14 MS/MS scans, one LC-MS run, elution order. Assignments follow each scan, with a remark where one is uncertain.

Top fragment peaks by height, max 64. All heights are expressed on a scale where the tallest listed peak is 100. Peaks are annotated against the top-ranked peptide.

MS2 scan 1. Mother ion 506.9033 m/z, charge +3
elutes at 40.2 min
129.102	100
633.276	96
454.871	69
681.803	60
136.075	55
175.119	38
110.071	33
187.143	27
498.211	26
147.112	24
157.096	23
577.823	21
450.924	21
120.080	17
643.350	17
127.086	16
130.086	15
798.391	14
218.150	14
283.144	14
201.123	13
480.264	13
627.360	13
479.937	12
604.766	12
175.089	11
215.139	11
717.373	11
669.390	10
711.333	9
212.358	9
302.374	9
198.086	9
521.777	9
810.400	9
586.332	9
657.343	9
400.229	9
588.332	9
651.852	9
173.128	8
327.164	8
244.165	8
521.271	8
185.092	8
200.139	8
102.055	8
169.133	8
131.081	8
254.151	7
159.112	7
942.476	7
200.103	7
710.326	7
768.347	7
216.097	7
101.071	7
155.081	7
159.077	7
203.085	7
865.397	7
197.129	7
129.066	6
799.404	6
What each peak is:
175.119 → y1 +R
498.211 → y3 +YC[+57.0215]
604.766 → y9++
633.276 → y10++ +G
681.803 → y11++ +P
454.871 → y11+++
157.096 → b2 +GV
254.151 → b3 +P
129.102 → a2
136.075 → imm Y
Peptide: GVPGARPC[+71.0371]PDYC[+57.0215]R
Estimated confidence: very low, 35%

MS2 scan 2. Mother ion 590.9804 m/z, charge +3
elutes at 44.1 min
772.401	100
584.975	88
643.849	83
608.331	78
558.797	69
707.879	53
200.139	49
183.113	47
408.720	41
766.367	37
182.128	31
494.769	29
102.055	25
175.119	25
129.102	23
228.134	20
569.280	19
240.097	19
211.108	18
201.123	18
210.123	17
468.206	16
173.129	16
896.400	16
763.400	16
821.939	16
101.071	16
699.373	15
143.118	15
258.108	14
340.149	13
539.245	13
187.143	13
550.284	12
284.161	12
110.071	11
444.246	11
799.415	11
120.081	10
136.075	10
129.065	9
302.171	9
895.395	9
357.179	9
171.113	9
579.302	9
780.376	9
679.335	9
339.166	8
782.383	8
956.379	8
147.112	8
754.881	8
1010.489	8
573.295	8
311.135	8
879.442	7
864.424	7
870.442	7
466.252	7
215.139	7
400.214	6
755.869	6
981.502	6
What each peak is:
175.119 → y1 +R
444.246 → y8++
494.769 → y9++ +T
558.797 → y10++ +Q
608.331 → y11++ +V
643.849 → y12++ +A
707.879 → y13++ +Q
772.401 → y14++ +E
821.939 → y15++ +V
228.134 → b2 +QV
357.179 → b3 +E
799.415 → y7-NH3
400.214 → y7-NH3++
550.284 → y10-NH3++
699.373 → y13-NH3++
763.400 → y14-H2O++
210.123 → b2-H2O
211.108 → b2-NH3
339.166 → b3-H2O
340.149 → b3-NH3
468.206 → b4-NH3
539.245 → b5-NH3
766.367 → b7-NH3
101.071 → a1
200.139 → a2
584.975 → precursor-H2O+++
143.118 → internal AV-CO
171.113 → internal AV
240.097 → internal EQ-H2O
258.108 → internal EQ
102.055 → imm E
136.075 → imm Y
Peptide: QVEQAVQTAPYR[+14.0157]GGPR
Estimated confidence: fairly high, 85%
Modified residues: methylation on R12

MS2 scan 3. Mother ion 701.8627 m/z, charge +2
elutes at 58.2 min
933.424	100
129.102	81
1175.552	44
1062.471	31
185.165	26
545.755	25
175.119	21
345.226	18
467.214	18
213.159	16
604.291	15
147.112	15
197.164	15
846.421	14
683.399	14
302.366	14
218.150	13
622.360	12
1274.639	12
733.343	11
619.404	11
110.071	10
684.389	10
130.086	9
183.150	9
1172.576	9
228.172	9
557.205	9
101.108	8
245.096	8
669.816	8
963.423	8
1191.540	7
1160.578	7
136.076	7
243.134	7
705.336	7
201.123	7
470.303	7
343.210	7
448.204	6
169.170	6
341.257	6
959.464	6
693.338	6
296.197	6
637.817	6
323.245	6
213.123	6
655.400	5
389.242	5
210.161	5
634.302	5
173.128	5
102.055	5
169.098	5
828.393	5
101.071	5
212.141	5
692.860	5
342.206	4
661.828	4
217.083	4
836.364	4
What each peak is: none made
Peptide: unknown

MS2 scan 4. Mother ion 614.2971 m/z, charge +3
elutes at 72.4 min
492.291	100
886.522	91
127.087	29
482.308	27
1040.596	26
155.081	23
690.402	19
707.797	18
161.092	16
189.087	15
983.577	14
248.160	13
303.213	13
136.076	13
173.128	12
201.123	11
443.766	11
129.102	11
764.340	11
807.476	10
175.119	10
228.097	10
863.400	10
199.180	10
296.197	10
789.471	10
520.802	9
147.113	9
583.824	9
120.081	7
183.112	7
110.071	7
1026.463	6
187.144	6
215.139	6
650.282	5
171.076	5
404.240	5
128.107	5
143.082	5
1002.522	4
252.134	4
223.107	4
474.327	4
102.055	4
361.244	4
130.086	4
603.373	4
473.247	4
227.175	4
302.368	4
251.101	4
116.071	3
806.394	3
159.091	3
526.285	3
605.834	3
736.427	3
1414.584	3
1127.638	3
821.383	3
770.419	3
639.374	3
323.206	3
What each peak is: none made
Peptide: unidentified

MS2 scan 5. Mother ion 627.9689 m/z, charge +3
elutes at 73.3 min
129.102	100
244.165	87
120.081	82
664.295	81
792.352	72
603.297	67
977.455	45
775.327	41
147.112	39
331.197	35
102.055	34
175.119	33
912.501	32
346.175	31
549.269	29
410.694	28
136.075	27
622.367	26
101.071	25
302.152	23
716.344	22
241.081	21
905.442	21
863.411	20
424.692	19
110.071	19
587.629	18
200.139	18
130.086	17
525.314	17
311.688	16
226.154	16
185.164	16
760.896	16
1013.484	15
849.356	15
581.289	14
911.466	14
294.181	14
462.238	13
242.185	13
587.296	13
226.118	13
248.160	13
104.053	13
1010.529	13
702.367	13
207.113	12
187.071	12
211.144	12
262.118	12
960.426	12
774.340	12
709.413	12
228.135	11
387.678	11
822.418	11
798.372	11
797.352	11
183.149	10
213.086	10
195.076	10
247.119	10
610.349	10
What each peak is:
147.112 → y1 +K
244.165 → y2 +P
331.197 → y3 +S
462.238 → y4 +M
549.269 → y5 +S
664.295 → y6 +N[+0.9840]
792.352 → y7 +Q
905.442 → y8 +I
242.185 → b2 +LK
716.344 → b6
863.411 → b7 +F
977.455 → b8 +N
129.102 → y1-H2O
130.086 → y1-NH3
226.154 → y2-H2O
774.340 → y7-H2O
775.327 → y7-NH3
387.678 → y7-H2O++
960.426 → b8-NH3
200.139 → internal NI-CO
228.135 → internal NI
262.118 → internal FN
101.071 → imm Q
102.055 → imm E
104.053 → imm M
120.081 → imm F
Peptide: LKEEESFNIQN[+0.9840]SMSPK
Estimated confidence: high, 98%
Modified residues: deamidation on N11

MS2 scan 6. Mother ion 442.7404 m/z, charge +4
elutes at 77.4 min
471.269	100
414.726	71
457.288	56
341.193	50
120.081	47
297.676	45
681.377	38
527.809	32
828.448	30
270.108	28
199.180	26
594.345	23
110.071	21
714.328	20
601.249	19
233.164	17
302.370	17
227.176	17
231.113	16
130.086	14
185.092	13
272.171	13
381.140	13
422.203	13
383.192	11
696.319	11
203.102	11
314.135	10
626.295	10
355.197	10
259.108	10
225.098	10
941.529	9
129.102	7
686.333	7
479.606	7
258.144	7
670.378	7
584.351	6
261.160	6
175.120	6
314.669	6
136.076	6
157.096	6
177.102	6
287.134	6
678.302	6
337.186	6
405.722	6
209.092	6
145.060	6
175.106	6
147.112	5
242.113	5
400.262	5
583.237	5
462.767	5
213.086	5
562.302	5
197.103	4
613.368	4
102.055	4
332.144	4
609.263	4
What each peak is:
175.120 → y1 +R
272.171 → y2 +P
400.262 → y3 +K
457.288 → y4 +G
594.345 → y5 +H
297.676 → y5++
681.377 → y6 +S
341.193 → y6++
828.448 → y7 +F
414.726 → y7++
941.529 → y8 +L
471.269 → y8++
527.809 → y9++ +I
584.351 → y10++ +L
670.378 → y12++ +N[+0.9840]G
479.606 → y13+++ +P
203.102 → b2 +TT
332.144 → b3 +E
601.249 → b6 +PN[+0.9840]G
714.328 → b7 +L
405.722 → y7-H2O++
185.092 → b2-H2O
314.135 → b3-H2O
583.237 → b6-H2O
696.319 → b7-H2O
175.106 → a2
686.333 → a7
197.103 → internal SH-CO
199.180 → internal LI-CO
213.086 → internal PN[+0.9840]
225.098 → internal SH
227.176 → internal LI
233.164 → internal LF-CO
261.160 → internal LF
270.108 → internal PN[+0.9840]G
383.192 → internal PN[+0.9840]GL
102.055 → imm E
110.071 → imm H
120.081 → imm F
Peptide: TTEPN[+0.9840]GLILFSHGKPR
Estimated confidence: low, 40%

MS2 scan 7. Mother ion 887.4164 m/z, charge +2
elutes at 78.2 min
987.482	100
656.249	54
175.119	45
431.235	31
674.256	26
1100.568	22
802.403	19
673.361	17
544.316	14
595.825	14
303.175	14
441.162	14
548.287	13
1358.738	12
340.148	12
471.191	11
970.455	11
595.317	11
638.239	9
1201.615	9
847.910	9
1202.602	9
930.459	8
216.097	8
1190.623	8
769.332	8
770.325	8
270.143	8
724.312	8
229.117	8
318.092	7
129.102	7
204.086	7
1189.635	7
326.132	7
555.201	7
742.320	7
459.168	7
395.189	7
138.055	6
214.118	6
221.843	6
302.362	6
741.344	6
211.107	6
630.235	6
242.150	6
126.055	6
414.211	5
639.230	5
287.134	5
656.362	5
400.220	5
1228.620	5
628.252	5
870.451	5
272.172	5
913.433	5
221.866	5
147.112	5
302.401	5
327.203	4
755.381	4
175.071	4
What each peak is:
175.119 → y1 +R
303.175 → y2 +Q
431.235 → y3 +Q
544.316 → y4 +I
673.361 → y5 +E
802.403 → y6 +E
930.459 → y7 +Q
987.482 → y8 +G
1100.568 → y9 +I
1201.615 → y10 +T
229.117 → b2 +[+27.9949]-LS
459.168 → b4 +DD
674.256 → b6 +NT
414.211 → y3-NH3
913.433 → y7-NH3
970.455 → y8-NH3
211.107 → b2-H2O
326.132 → b3-H2O
441.162 → b4-H2O
555.201 → b5-H2O
656.249 → b6-H2O
769.332 → b7-H2O
770.325 → b7-NH3
216.097 → internal NT
242.150 → internal IQ
318.092 → internal SDD
400.220 → internal TIGQ
1202.602 → y10 13C
Peptide: [+27.9949]-LSDDNTIGQEEIQQR
Estimated confidence: low, 55%
Other candidates: LS[+27.9949]DDNTIGQEEIQQR (very low, 30%)

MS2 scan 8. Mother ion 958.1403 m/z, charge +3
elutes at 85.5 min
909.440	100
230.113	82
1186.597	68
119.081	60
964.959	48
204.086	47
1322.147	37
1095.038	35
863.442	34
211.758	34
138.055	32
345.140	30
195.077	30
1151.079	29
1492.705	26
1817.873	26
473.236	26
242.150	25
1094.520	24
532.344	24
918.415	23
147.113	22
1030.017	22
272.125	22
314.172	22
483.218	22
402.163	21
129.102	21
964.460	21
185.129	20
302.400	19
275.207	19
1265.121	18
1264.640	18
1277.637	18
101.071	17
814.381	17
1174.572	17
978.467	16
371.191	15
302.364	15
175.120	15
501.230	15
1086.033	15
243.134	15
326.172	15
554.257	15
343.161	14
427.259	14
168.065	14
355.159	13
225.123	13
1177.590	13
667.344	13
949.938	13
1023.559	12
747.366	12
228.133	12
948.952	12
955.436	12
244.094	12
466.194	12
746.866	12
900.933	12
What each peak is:
147.113 → y1 +K
275.207 → y2 +K
532.344 → y4 +KE
863.442 → y7 +SED
978.467 → y8 +D
1277.637 → y11 +EGL
1492.705 → y13 +SQ
746.866 → y13++
1817.873 → y16 +PLN[+0.9840]
909.440 → y16++
1030.017 → y18++ +IQ
1094.520 → y19++ +E
1151.079 → y20++ +L
1186.597 → y21++ +A
1264.640 → y23++ +GV
1322.147 → y24++ +D
230.113 → b2 +TQ
345.140 → b3 +D
402.163 → b4 +G
501.230 → b5 +V
814.381 → b8 +ALE
129.102 → y1-H2O
900.933 → y16-NH3++
964.460 → y17-H2O++
964.959 → y17-NH3++
1086.033 → y19-NH3++
1177.590 → y21-H2O++
483.218 → b5-H2O
554.257 → b6-H2O
667.344 → b7-H2O
473.236 → a5
185.129 → internal AL
225.123 → internal LE-H2O
228.133 → internal GVA
242.150 → internal IQ
243.134 → internal LE
244.094 → internal QD
272.125 → internal DGV
314.172 → internal ALE
326.172 → internal PLN[+0.9840]
343.161 → internal DGVA
371.191 → internal EIQ
427.259 → internal ALEI
101.071 → imm Q
747.366 → y13++ 13C
1095.038 → y19++ 13C
1265.121 → y23++ 13C
Peptide: TQDGVALEIQPLN[+0.9840]SQEGLDSEDKEKK
Estimated confidence: high, 98%
Modified residues: deamidation on N13

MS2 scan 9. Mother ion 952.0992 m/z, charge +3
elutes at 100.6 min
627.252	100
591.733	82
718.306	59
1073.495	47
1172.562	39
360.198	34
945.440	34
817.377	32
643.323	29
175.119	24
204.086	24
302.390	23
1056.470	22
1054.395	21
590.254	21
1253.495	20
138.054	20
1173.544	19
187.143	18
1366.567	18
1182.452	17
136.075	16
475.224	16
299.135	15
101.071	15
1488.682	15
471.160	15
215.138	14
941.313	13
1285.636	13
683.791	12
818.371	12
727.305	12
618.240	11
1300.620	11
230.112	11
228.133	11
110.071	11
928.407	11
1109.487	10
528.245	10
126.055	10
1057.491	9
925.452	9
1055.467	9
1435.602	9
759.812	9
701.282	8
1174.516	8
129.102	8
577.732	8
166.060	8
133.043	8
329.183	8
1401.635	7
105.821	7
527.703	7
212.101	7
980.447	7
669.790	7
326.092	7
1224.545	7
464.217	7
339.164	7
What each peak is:
175.119 → y1 +R
360.198 → y3 +GQ
475.224 → y4 +D
590.254 → y5 +D
718.306 → y6 +Q
817.377 → y7 +V
945.440 → y8 +Q
1073.495 → y9 +Q
1172.562 → y10 +V
1300.620 → y11 +Q
1488.682 → y13 +ST
166.060 → b1 +[+27.9949]-H
326.092 → b2 +C[+57.0215]
941.313 → b7
471.160 → b7++
1054.395 → b8 +I
527.703 → b8++
1182.452 → b9 +Q
591.733 → b9++
1253.495 → b10 +A
627.252 → b10++
1366.567 → b11 +L
683.791 → b11++
727.305 → b12++ +S
701.282 → y6-NH3
928.407 → y8-NH3
464.217 → y8-H2O++
1055.467 → y9-H2O
1056.470 → y9-NH3
528.245 → y9-H2O++
618.240 → b10-H2O++
1435.602 → b12-H2O
212.101 → internal TQ-H2O
228.133 → internal QV
230.112 → internal TQ
329.183 → internal TQV
101.071 → imm Q
110.071 → imm H
133.043 → imm C(cam)
136.075 → imm Y
818.371 → y7 13C
1057.491 → y9-NH3 13C
Peptide: [+27.9949]-HC[+57.0215]AYEHDIQALSTQVQQVQDDGQR
Estimated confidence: medium, 75%

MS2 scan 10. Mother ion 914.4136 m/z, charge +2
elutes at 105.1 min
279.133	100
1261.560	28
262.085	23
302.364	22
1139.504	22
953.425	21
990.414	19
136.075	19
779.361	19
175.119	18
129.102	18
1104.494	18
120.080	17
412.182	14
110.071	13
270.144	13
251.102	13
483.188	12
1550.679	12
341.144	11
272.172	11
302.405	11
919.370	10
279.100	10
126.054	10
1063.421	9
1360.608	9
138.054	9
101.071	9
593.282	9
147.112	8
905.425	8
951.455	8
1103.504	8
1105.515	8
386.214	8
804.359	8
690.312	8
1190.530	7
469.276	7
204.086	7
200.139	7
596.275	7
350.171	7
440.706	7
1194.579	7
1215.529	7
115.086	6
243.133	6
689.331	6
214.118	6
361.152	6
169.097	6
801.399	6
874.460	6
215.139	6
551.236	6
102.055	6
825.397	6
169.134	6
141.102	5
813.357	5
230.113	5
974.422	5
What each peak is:
175.119 → y1 +R
272.172 → y2 +P
386.214 → y3 +N
689.331 → y6 +STD
804.359 → y7 +D
919.370 → y8 +D
990.414 → y9 +A
1103.504 → y10 +L
279.100 → b2 +DY
483.188 → b4 +FG
596.275 → b5 +L
251.102 → a2
905.425 → precursor-NH3++
101.071 → imm Q
120.080 → imm F
136.075 → imm Y
1104.494 → y10 13C
1105.515 → y10 13C2
Peptide: DYFGLQLADDSTDNPR as its M+1 isotope
Estimated confidence: high, 99%
Modified residues: none

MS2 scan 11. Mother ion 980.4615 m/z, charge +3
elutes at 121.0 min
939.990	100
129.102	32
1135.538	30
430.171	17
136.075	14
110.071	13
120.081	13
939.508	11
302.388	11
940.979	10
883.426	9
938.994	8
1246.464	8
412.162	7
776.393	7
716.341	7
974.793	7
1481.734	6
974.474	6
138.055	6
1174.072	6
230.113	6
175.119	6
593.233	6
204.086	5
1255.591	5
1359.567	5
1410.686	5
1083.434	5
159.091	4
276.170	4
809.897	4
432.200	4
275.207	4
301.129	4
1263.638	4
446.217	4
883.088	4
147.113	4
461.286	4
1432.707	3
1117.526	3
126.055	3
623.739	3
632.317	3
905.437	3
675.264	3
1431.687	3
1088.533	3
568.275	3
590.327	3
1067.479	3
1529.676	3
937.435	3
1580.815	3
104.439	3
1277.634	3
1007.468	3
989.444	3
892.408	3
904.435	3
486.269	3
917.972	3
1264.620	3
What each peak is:
147.113 → y1 +K
275.207 → y2 +K
461.286 → y3 +W
590.327 → y4 +E
776.393 → y6 +GE
446.217 → y7++ +D
1135.538 → y9 +PF
568.275 → y9++
1263.638 → y10 +K
632.317 → y10++
1410.686 → y11 +F
1481.734 → y12 +A
1580.815 → y13 +V
1088.533 → y18++
1174.072 → y20++ +GN
1255.591 → y21++ +Y
883.088 → y22+++ +H
937.435 → y23+++ +Y
430.171 → b3 +EYH
593.233 → b4 +Y
1083.434 → b9
1246.464 → b10 +Y
623.739 → b10++
1359.567 → b11 +I
1529.676 → b13 +VA
129.102 → y1-H2O
1117.526 → y9-H2O
412.162 → b3-H2O
974.474 → precursor-H2O+++
974.793 → precursor-NH3+++
276.170 → internal FK
301.129 → internal YH
675.264 → internal PFDGEE
110.071 → imm H
120.081 → imm F
136.075 → imm Y
159.091 → imm W
883.426 → y22+++ 13C
Peptide: EYHYGNN[+0.9840]FGYIVAFKPFDGEEWKK
Estimated confidence: medium, 70%
Other candidates: EYHYGN[+0.9840]NFGYIVAFKPFDGEEWKK (very low, 20%)

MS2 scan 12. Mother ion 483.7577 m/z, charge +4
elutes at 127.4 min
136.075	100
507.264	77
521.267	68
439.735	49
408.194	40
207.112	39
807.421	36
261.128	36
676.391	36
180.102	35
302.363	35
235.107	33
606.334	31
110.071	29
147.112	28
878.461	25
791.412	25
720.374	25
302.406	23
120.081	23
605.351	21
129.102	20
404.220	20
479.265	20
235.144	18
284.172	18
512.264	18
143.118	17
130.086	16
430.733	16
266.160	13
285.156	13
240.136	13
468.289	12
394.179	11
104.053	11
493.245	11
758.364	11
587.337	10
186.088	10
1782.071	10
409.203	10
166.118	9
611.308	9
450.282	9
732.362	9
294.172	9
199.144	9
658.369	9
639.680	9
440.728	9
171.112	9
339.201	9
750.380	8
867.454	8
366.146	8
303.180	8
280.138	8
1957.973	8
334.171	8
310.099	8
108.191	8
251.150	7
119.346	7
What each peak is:
147.112 → y1 +K
284.172 → y2 +H
468.289 → y4 +AL
605.351 → y5 +H
303.180 → y5++
676.391 → y6 +A
807.421 → y7 +M
404.220 → y7++
878.461 → y8 +A
439.735 → y8++
521.267 → y9++ +Y
261.128 → b2 +IM[+15.9949]
408.194 → b3 +F
507.264 → b4 +V
606.334 → b5 +V
720.374 → b6 +N
791.412 → b7 +A
732.362 → b13++
129.102 → y1-H2O
130.086 → y1-NH3
266.160 → y2-H2O
450.282 → y4-H2O
479.265 → a4
143.118 → internal AV-CO
171.112 → internal AV
186.088 → internal NA
199.144 → internal VV
207.112 → internal YA-CO
235.107 → internal YA
251.150 → internal LH
280.138 → internal AHA
285.156 → internal VNA
334.171 → internal AVY
366.146 → internal YAM
394.179 → internal M[+15.9949]FV
493.245 → internal M[+15.9949]FVV
104.053 → imm M
110.071 → imm H
120.081 → imm F
136.075 → imm Y
409.203 → b3 13C
Peptide: IM[+15.9949]FVVNAVYAMAHALHK as its M+1 isotope
Estimated confidence: high, 99%
Modified residues: oxidation on M2

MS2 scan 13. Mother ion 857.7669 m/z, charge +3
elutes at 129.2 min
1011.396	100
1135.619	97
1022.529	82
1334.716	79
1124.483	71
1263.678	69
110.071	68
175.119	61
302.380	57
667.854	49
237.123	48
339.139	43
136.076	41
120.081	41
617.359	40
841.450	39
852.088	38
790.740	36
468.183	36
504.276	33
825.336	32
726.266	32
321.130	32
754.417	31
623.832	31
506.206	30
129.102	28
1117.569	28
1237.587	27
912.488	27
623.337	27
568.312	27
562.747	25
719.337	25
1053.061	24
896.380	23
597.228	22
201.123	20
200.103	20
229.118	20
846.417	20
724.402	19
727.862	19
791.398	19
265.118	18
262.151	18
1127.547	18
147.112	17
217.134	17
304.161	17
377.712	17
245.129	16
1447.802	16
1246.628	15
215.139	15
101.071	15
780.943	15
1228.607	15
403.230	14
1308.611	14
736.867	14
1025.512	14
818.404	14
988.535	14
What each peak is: none made
Peptide: unassigned

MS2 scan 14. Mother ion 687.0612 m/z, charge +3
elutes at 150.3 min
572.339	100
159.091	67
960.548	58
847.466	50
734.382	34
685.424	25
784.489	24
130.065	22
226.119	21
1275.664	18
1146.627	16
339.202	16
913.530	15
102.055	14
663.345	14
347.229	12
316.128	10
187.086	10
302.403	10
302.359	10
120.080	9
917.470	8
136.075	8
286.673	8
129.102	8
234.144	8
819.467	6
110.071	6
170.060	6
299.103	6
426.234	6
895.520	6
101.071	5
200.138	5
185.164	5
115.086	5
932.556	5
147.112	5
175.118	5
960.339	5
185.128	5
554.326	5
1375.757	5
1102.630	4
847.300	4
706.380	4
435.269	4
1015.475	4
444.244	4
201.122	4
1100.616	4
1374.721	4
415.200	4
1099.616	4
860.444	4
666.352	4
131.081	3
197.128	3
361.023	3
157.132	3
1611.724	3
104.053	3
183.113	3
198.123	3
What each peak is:
147.112 → y1 +K
234.144 → y2 +S
347.229 → y3 +L
572.339 → y5 +PQ
286.673 → y5++
685.424 → y6 +L
784.489 → y7 +V
913.530 → y8 +E
1099.616 → y9 +W
663.345 → b6
734.382 → b7 +A
847.466 → b8 +L
960.548 → b9 +L
1146.627 → b10 +W
1275.664 → b11 +E
129.102 → y1-H2O
554.326 → y5-H2O
895.520 → y8-H2O
102.055 → a1
706.380 → a7
819.467 → a8
932.556 → a9
157.132 → internal AL-CO
183.113 → internal LS-H2O
185.128 → internal AL
197.128 → internal T[-18.0106]L
198.123 → internal PQ-CO
201.122 → internal LS
226.119 → internal PQ
316.128 → internal WE
339.202 → internal LPQ
415.200 → internal WEV
426.234 → internal PQLS
435.269 → internal LHAL
101.071 → imm Q
110.071 → imm H
159.091 → imm W
1100.616 → y9 13C
Peptide: ELST[-18.0106]LHALLWEVLPQLSK
Estimated confidence: very low, 35%
Other candidates: ELS[-18.0106]TLHALLWEVLPQLSK (very low, 30%); E[-18.0106]LSTLHALLWEVLPQLSK (very low, 20%)

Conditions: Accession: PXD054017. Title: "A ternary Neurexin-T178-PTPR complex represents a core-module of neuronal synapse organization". The study covers Mus musculus and Rattus norvegicus. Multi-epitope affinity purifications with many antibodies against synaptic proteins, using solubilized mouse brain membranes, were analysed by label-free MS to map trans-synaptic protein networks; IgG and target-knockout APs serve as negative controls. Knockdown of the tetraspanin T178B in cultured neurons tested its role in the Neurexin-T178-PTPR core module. The proteins had been digested by trypsin. Peptide fragmentation: HCD.